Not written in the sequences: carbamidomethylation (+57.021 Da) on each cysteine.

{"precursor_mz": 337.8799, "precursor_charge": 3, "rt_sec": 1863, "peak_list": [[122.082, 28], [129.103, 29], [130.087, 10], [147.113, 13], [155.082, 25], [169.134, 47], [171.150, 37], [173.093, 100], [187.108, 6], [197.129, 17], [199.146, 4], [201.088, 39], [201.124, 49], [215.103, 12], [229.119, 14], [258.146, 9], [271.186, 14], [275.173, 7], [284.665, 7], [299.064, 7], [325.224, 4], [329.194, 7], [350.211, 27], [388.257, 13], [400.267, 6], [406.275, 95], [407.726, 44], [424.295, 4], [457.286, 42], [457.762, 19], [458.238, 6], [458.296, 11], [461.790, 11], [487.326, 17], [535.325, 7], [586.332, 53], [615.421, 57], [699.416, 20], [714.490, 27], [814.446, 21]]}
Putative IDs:
* AEPVKVLQK, high, 99%
Modifications: none; Molecular formula: C46H82N12O13; Calculated mass: 1010.6124 Da; Cleavages seen: 7 of 8; Taxon: Homo sapiens; Precursor neutral mass: 1010.618 Da; Residues whose order the peaks leave open: A1-E2
Ion assignments:
* 129.103 = y1-H2O+
* 130.087 = y1-NH3+
* 147.113 = y1+
* 169.134 = internal PV-CO
* 173.093 = a2+
* 197.129 = internal PV
* 201.088 = b2+
* 258.146 = y2-NH3+
* 271.186 = y7+++
* 275.173 = y2+
* 325.224 = internal PVK
* 388.257 = y3+
* 406.275 = y7++
* 424.295 = internal PVKV
* 461.790 = y8-H2O++
* 487.326 = y4+
* 615.421 = y5+
* 714.490 = y6+

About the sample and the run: Species of origin: Homo sapiens. Cleaved with trypsin. For these spectra the fragmentation method was HCD.